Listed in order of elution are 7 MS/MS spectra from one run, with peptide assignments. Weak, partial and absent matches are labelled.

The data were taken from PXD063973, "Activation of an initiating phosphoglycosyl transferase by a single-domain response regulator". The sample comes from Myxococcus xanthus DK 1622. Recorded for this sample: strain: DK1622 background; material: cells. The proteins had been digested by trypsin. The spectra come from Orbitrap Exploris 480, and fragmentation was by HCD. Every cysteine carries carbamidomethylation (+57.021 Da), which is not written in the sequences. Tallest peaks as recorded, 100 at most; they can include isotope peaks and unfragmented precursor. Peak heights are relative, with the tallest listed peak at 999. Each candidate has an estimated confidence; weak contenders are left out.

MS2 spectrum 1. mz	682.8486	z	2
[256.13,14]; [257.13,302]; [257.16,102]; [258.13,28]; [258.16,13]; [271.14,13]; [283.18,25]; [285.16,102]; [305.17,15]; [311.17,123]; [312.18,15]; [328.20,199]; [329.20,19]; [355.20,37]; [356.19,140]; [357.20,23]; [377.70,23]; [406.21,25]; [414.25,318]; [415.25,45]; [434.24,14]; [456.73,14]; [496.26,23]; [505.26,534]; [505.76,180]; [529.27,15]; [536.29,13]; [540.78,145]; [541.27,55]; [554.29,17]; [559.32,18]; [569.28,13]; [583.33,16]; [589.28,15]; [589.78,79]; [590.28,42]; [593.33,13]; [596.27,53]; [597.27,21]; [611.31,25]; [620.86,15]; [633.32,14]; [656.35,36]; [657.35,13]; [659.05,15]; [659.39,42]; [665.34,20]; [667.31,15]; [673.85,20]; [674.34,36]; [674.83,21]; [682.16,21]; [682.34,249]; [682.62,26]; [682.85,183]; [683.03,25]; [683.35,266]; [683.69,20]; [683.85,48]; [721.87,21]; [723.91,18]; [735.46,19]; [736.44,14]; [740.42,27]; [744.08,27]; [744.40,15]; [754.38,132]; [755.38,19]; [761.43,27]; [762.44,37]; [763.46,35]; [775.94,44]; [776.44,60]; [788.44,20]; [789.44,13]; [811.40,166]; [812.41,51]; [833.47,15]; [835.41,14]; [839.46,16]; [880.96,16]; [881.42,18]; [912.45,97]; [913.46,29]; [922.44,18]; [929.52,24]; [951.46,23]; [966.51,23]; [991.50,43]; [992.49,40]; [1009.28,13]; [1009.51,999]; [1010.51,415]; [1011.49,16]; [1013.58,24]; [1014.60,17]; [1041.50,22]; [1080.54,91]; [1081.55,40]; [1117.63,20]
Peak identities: 414.25 [y4], 529.27 [y5], 754.38 [y7], 377.70 [y7++], 811.40 [y8], 406.21 [y8++], 912.45 [y9], 456.73 [y9++], 1009.51 [y10], 505.26 [y10++], 1080.54 [y11], 540.78 [y11++], 633.32 [y14++], 285.16 [b4], 356.19 [b5], 554.29 [b7], 611.31 [b8], 951.46 [b11], 991.50 [y10-H2O], 496.26 [y10-H2O++], 536.29 [b7-H2O], 257.16 [a4], 328.20 [a5], 673.85 [p-H2O++], 674.34 [p-NH3++], 682.85 [p++], 256.13 [internal PTG], 257.13 [internal GGAA], 596.27 [internal PTGPQD], 258.13 [internal GGAA M+1], 258.16 [a4 M+1], 329.20 [a5 M+1], 357.20 [b5 M+1], 415.25 [y4 M+1], 505.76 [y10++ M+1], 683.35 [p++ M+1], 755.38 [y7 M+1], 812.41 [y8 M+1], 913.46 [y9 M+1], 1010.51 [y10 M+1], 1081.55 [y11 M+1]
Putative peptide: VGGAAPTGPQDPAAR - 0.99

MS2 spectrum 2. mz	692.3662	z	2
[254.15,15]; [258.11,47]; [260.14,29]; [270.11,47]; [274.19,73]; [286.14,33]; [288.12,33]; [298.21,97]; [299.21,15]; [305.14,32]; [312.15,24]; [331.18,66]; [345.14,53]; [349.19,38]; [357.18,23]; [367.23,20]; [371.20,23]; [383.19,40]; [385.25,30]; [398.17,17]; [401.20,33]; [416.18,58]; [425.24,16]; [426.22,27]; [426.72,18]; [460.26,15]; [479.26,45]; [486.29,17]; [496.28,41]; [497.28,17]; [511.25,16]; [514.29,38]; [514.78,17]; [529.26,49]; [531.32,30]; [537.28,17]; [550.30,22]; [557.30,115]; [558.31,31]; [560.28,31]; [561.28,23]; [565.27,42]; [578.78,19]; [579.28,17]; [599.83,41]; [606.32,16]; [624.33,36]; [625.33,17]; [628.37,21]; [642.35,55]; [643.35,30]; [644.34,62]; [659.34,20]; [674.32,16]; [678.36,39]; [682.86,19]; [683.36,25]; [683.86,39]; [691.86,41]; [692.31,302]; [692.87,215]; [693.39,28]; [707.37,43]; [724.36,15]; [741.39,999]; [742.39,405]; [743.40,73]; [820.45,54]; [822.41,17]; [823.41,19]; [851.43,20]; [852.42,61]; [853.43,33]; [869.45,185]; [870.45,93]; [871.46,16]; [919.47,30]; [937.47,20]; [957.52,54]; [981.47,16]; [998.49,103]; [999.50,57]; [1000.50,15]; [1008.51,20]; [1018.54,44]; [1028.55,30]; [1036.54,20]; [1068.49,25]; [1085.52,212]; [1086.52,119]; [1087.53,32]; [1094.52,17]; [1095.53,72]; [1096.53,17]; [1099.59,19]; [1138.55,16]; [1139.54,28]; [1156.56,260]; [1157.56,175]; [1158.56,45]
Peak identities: 274.19 [y2], 460.26 [y4], 557.30 [y5], 644.34 [y6], 741.39 [y7], 371.20 [y7++], 869.45 [y8], 998.49 [y9], 1085.52 [y10], 1156.56 [y11], 578.78 [y11++], 298.21 [b3], 385.25 [b4], 514.29 [b5], 642.35 [b6], 724.36 [y7-NH3], 851.43 [y8-H2O], 852.42 [y8-NH3], 981.47 [y9-NH3], 1138.55 [y11-H2O], 1139.54 [y11-NH3], 367.23 [b4-H2O], 496.28 [b5-H2O], 624.33 [b6-H2O], 625.33 [b6-NH3], 486.29 [a5], 682.86 [p-H2O++], 258.11 [internal EQ], 270.11 [internal ASE-H2O], 286.14 [internal GEV], 288.12 [internal ASE], 345.14 [internal SEQ], 383.19 [internal PGEV], 401.20 [internal LASE], 416.18 [internal ASEQ], 299.21 [b3 M+1], 497.28 [b5-H2O M+1], 558.31 [y5 M+1], 579.28 [y11++ M+1], 643.35 [b6 M+1], 742.39 [y7 M+1], 743.40 [y7 M+2], 853.43 [y8-NH3 M+1], 870.45 [y8 M+1], 871.46 [y8 M+2], 999.50 [y9 M+1], 1000.50 [y9 M+2], 1086.52 [y10 M+1], 1087.53 [y10 M+2], 1157.56 [y11 M+1], 1158.56 [y11 M+2]
Putative peptide: LLASEQPSPGEVR picked at isotope +1 - 0.99

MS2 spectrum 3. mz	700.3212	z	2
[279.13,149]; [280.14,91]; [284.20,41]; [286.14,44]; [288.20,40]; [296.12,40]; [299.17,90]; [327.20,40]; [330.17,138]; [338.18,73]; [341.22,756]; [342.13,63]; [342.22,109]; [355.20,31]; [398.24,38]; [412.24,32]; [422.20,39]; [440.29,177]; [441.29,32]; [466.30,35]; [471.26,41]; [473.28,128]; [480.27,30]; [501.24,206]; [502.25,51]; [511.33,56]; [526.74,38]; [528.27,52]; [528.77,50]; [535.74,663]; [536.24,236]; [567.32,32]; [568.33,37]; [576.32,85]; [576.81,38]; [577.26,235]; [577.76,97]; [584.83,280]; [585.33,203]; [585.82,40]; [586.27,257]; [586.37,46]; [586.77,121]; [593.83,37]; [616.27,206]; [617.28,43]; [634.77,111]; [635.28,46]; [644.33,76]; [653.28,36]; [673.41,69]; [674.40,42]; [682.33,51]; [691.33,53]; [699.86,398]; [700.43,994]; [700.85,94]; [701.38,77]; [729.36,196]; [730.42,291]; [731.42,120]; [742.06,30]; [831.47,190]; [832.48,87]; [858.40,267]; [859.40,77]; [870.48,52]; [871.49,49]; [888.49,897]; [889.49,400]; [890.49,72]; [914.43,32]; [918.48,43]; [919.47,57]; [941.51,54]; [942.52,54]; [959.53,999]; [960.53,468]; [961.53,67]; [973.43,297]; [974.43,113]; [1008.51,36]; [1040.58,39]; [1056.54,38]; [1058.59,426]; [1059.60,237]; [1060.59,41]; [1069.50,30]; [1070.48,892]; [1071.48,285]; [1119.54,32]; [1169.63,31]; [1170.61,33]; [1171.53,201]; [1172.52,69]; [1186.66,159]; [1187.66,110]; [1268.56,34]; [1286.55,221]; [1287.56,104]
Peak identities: 338.18 [y2], 501.24 [y3], 616.27 [y4], 729.36 [y5], 858.40 [y6], 973.43 [y7], 1070.48 [y8], 535.74 [y8++], 1171.53 [y9], 586.27 [y9++], 1286.55 [y10], 330.17 [b3], 526.74 [y8-H2O++], 577.26 [y9-H2O++], 634.77 [y10-H2O++], 653.28 [b6-H2O], 342.13 [internal PN[+0.9840]E], 502.25 [y3 M+1], 536.24 [y8++ M+1], 577.76 [y9-H2O++ M+1], 586.77 [y9++ M+1], 617.28 [y4 M+1], 635.28 [y10-H2O++ M+1], 859.40 [y6 M+1], 974.43 [y7 M+1], 1071.48 [y8 M+1], 1287.56 [y10 M+1]
Putative peptide: IDTPN[+0.9840]ELDYYR - 0.99

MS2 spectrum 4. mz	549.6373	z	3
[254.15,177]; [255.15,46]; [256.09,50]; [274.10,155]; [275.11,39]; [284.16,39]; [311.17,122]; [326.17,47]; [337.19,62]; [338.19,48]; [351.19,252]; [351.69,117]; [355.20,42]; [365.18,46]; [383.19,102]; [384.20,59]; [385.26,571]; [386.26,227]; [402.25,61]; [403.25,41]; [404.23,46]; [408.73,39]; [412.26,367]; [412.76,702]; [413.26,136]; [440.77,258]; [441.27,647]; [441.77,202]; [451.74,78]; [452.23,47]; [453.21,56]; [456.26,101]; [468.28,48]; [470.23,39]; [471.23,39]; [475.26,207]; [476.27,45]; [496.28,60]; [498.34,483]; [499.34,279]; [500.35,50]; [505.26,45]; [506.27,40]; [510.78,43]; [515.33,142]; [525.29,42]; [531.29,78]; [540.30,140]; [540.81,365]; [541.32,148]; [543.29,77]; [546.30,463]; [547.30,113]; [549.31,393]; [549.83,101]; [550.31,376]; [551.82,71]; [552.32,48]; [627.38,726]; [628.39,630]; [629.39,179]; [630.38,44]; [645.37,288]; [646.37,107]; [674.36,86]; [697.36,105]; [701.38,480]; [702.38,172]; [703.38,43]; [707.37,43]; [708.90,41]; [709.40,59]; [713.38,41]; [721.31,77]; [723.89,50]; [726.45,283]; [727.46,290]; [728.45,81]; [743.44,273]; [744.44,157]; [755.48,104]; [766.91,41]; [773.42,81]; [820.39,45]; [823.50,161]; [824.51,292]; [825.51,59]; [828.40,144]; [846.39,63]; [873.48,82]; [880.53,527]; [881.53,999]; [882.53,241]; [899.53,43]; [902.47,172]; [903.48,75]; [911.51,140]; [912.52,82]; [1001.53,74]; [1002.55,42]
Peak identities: 404.23 [y3], 475.26 [y4], 546.30 [y5], 645.37 [y6], 873.48 [y8], 674.36 [b6], 773.42 [b7], 902.47 [b8], 451.74 [b8++], 1001.53 [b9], 549.31 [p+++], 476.27 [y4 M+1], 547.30 [y5 M+1], 646.37 [y6 M+1], 903.48 [b8 M+1]
Putative peptide: MTKAELVEVVAAQTR picked at isotope +1 - 0.80

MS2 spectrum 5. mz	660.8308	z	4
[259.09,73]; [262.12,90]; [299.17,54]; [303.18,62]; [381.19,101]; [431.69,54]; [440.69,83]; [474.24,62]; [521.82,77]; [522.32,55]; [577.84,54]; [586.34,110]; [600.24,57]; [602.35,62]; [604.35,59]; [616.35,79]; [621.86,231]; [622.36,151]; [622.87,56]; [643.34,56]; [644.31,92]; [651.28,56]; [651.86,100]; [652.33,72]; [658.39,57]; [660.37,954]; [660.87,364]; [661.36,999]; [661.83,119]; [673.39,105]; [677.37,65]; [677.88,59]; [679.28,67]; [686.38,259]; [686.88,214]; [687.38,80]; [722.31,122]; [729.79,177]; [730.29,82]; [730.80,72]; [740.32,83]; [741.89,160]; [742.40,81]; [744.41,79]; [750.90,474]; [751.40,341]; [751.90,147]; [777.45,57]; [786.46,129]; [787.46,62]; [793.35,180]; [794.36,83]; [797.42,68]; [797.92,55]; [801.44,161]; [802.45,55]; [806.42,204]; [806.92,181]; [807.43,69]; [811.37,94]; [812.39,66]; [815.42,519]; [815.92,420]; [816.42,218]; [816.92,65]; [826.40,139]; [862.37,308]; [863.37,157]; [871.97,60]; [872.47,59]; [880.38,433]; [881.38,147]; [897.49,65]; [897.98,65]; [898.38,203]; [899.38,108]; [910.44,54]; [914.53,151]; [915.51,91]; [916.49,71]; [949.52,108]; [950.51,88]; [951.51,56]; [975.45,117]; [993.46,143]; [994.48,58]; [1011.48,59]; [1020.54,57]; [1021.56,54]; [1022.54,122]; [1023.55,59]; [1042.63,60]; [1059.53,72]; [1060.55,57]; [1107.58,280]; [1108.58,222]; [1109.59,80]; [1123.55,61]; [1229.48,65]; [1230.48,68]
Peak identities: 602.35 [y5], 673.39 [y6], 801.44 [y7], 914.53 [y8], 1042.63 [y9], 521.82 [y9++], 586.34 [y10++], 621.86 [y11++], 686.38 [y12++], 750.90 [y13++], 815.42 [y14++], 871.97 [y15++], 740.32 [b7], 811.37 [b8], 898.38 [b9], 1011.48 [b10], 677.37 [y12-H2O++], 741.89 [y13-H2O++], 806.42 [y14-H2O++], 651.28 [b6-H2O], 722.31 [b7-H2O], 793.35 [b8-H2O], 880.38 [b9-H2O], 440.69 [b9-H2O++], 993.46 [b10-H2O], 975.45 [b18-H2O++], 259.09 [internal EE], 522.32 [y9++ M+1], 622.36 [y11++ M+1], 622.87 [y11++ M+2], 677.88 [y12-H2O++ M+1], 686.88 [y12++ M+1], 687.38 [y12++ M+2], 751.40 [y13++ M+1], 751.90 [y13++ M+2], 794.36 [b8-H2O M+1], 802.45 [y7 M+1], 806.92 [y14-H2O++ M+1], 807.43 [y14-H2O++ M+2], 815.92 [y14++ M+1], 816.42 [y14++ M+2], 816.92 [y14++ M+3], 872.47 [y15++ M+1], 881.38 [b9-H2O M+1], 899.38 [b9 M+1]
Putative peptide: ESVDHTAASIEEEAEKIQANELVK - 0.99

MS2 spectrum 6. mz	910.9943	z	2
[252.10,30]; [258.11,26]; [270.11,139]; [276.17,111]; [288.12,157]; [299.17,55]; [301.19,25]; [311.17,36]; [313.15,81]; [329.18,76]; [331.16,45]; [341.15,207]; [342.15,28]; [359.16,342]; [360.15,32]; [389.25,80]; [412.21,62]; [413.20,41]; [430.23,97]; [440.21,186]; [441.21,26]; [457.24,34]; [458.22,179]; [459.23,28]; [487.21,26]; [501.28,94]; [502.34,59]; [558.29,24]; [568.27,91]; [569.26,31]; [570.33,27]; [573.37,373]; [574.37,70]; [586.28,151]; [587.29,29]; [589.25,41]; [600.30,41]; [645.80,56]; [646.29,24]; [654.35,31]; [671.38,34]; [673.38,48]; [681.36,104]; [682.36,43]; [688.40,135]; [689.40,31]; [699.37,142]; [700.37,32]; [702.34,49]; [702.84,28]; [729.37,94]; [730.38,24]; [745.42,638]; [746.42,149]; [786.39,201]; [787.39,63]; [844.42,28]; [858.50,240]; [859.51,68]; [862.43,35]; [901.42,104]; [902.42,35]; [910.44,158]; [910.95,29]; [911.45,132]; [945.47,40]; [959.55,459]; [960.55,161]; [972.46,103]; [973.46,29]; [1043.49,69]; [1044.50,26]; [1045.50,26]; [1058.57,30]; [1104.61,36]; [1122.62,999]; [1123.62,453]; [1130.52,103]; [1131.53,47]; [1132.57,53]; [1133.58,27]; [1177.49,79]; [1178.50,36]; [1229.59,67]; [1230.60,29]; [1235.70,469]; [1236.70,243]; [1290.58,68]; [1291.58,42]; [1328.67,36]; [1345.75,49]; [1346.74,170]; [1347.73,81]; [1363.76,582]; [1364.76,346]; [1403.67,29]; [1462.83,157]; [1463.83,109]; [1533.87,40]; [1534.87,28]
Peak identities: 276.17 [y2], 389.25 [y3], 573.37 [y5], 688.40 [y6], 745.42 [y7], 858.50 [y8], 959.55 [y9], 1122.62 [y10], 1235.70 [y11], 1363.76 [y12], 1462.83 [y13], 1533.87 [y14], 288.12 [b3], 359.16 [b4], 458.22 [b5], 586.28 [b6], 699.37 [b7], 862.43 [b8], 671.38 [y6-NH3], 1104.61 [y10-H2O], 1345.75 [y12-H2O], 1346.74 [y12-NH3], 673.38 [y12-H2O++], 270.11 [b3-H2O], 341.15 [b4-H2O], 440.21 [b5-H2O], 568.27 [b6-H2O], 569.26 [b6-NH3], 681.36 [b7-H2O], 844.42 [b8-H2O], 945.47 [b9-H2O], 331.16 [a4], 430.23 [a5], 558.29 [a6], 299.17 [internal AVQ], 329.18 [internal SAAV], 441.21 [b5-H2O M+1], 459.23 [b5 M+1], 574.37 [y5 M+1], 587.29 [b6 M+1], 682.36 [b7-H2O M+1], 689.40 [y6 M+1], 700.37 [b7 M+1], 746.42 [y7 M+1], 859.51 [y8 M+1], 960.55 [y9 M+1], 1123.62 [y10 M+1], 1236.70 [y11 M+1], 1347.73 [y12-NH3 M+1], 1364.76 [y12 M+1], 1463.83 [y13 M+1], 1534.87 [y14 M+1]
Putative peptide: ESAAVQIYTLGN[+0.9840]ALLTR - 0.99

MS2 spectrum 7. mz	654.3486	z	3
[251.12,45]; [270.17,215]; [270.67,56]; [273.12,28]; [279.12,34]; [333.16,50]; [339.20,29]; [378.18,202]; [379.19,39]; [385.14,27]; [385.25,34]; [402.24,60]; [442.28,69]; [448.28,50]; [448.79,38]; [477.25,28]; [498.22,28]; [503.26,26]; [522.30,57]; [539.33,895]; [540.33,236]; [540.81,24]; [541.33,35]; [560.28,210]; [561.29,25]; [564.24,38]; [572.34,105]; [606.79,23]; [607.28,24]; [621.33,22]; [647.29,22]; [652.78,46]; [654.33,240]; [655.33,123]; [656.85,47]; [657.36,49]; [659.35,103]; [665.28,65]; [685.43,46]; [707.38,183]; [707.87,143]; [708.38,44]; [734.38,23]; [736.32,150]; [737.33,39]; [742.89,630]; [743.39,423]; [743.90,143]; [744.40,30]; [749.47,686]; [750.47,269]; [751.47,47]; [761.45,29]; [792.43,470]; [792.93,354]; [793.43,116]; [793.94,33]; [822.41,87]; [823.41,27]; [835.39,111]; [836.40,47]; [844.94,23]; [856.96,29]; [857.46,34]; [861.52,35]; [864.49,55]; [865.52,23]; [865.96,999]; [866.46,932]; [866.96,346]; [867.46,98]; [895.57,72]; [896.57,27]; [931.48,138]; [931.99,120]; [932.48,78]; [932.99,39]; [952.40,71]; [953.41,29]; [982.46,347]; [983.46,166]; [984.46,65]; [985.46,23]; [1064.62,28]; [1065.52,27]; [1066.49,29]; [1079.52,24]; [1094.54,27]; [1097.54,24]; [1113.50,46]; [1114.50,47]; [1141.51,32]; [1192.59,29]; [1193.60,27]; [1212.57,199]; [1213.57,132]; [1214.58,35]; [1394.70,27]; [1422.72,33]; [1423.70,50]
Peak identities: none
Putative peptide: none found